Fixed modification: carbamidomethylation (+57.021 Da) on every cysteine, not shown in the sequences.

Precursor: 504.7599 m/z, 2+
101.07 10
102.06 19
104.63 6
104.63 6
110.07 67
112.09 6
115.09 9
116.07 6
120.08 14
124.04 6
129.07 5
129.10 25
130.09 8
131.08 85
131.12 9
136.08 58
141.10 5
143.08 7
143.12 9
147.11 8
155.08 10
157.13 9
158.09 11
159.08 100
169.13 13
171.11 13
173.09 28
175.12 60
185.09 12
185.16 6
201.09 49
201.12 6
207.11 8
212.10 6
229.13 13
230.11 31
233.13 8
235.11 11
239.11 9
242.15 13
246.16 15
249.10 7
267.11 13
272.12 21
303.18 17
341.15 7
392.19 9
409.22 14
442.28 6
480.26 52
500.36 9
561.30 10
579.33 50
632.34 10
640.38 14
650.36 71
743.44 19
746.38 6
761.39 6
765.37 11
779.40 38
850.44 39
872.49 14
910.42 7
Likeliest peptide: SAAEAVAYAR
Est. probability: 0.99
Modifications: none
Theoretical neutral mass: 1007.5036 Da
Precursor error: +1.6 ppm
Share of listed intensity explained: 69%
Bonds covered: 8 of 9
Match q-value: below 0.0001
Source protein: Aspartyl/glutamyl-tRNA(Asn/Gln) amidotransferase subunit B (gatB, Q7WEV0)
Organism: Bordetella bronchiseptica
Precursor neutral mass: 1007.505 Da
Order not fixed by the main ion series: S1-A2
Ions assigned:
102.06	immonium E
112.09	immonium R-NH3
115.09	internal AA-CO
131.08	a2
136.08	immonium Y
143.08	internal AA
143.12	internal AV-CO
158.09	y1-NH3
159.08	b2
171.11	internal AV
173.09	internal AE-CO
175.12	y1
201.09	internal AE
207.11	internal AY-CO
212.10	b3-H2O
229.13	y2-NH3
230.11	b3
235.11	internal AY
242.15	internal AVA
246.16	y2
272.12	internal AAE
341.15	b4-H2O
392.19	y3-NH3
409.22	y3
480.26	y4
579.33	y5
650.36	y6
761.39	y7-H2O
779.40	y7
850.44	y8

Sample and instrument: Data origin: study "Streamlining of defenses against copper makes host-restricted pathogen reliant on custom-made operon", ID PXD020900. Origin (species): Bordetella bronchiseptica. Experimental condition: material: cells; medium: Stainer-Scholte medium. Protease: trypsin. The instrument used was Q Exactive.